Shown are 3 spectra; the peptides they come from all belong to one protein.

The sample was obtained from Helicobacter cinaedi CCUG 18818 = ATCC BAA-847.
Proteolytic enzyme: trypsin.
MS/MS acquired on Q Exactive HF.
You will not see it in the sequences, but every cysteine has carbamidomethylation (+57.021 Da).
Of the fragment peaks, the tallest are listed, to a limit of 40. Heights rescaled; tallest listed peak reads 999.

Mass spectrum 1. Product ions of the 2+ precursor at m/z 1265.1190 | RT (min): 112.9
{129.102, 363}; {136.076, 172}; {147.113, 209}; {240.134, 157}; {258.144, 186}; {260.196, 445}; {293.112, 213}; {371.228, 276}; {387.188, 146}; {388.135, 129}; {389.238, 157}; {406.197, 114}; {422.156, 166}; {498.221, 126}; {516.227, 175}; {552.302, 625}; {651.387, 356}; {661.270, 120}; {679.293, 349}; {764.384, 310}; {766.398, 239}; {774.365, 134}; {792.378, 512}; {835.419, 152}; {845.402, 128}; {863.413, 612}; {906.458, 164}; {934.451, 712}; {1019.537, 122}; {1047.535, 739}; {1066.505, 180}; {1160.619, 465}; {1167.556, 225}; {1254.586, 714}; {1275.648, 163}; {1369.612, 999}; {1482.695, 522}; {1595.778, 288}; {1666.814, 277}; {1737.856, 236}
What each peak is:
129.102 y1-H2O+
136.076 imm Y
147.113 y1+
240.134 b2-H2O+
258.144 b2+
260.196 y2+
293.112 EY internal
371.228 y3-H2O+
387.188 b3+
388.135 EEE internal
389.238 y3+
406.197 EYL internal
422.156 EEY internal
498.221 b4-H2O+
516.227 b4+
552.302 y4+
679.293 b5+
764.384 a6+
766.398 y6+
774.365 b6-H2O+
792.378 b6+
835.419 a7+
845.402 b7-H2O+
863.413 b7+
906.458 a8+
934.451 b8+
1019.537 a9+
1047.535 b9+
1066.505 y9+
1160.619 b10+
1167.556 y10+
1254.586 y11+
1275.648 b11+
1369.612 y12+
1482.695 y13+
1595.778 y14+
1666.814 y15+
1737.856 y16+
Proposed peptides:
1. KEEEYLAALLN[+0.9840]STGNEDVYELK: high

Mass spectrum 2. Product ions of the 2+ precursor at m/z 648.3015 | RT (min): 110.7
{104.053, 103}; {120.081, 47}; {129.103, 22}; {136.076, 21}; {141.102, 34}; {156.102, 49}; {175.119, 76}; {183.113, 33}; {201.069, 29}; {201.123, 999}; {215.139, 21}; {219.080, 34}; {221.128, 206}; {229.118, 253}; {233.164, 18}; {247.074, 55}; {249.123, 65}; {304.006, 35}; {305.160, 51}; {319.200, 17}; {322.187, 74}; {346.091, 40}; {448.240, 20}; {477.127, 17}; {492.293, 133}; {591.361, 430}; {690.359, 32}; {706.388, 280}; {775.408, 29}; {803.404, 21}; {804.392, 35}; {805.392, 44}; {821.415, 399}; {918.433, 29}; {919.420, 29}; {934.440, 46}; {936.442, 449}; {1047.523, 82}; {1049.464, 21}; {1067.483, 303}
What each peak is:
104.053 imm M
120.081 imm F
175.119 y1+
201.123 a2+
219.080 MD-CO internal
229.118 b2+
247.074 MD internal
305.160 y2-NH3+
322.187 y2+
346.091 DN[+0.9840]D internal
477.127 MDN[+0.9840]D internal
492.293 y4+
591.361 y5+
706.388 y6+
803.404 y7-H2O+
804.392 y7-NH3+
821.415 y7+
918.433 y8-H2O+
919.420 y8-NH3+
936.442 y8+
1049.464 y9-H2O+
1067.483 y9+
Proposed peptides:
1. DIMDN[+0.9840]DVGIFR: high

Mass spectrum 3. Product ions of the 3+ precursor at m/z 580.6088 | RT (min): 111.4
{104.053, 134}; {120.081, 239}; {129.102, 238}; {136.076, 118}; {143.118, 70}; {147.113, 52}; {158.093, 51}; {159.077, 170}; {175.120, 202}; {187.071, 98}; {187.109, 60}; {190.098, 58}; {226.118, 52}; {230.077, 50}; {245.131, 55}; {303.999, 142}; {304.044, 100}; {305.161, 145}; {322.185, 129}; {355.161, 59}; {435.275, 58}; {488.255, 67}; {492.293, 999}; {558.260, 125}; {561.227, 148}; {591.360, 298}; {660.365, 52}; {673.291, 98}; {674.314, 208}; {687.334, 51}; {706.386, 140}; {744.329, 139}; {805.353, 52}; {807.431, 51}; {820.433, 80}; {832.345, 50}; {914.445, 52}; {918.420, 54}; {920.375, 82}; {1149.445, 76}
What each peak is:
104.053 imm M
120.081 imm F
158.093 y1-NH3+
159.077 a2+
175.120 y1+
187.071 b2+
230.077 DN internal
245.131 IM internal
305.161 y2-NH3+
322.185 y2+
435.275 y3+
488.255 MKDI internal
492.293 y4+
561.227 b5+
591.360 y5+
674.314 b6+
706.386 y6+
805.353 b7+
820.433 y7+
918.420 y8-NH3+
920.375 b8+
1149.445 b10+
Proposed peptides:
1. N[+0.9840]AMKDIMDNDVGIFR: high

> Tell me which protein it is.
Fumarate reductase flavoprotein subunit (frdA, A0AAI8MPC7).

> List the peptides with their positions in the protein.
KEEEYLAALLNSTGNEDVYELK (448-469), NAMKDIMDNDVGIFR (470-484), DIMDNDVGIFR (474-484).

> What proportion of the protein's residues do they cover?
A total of 37 of 658 residues (6%).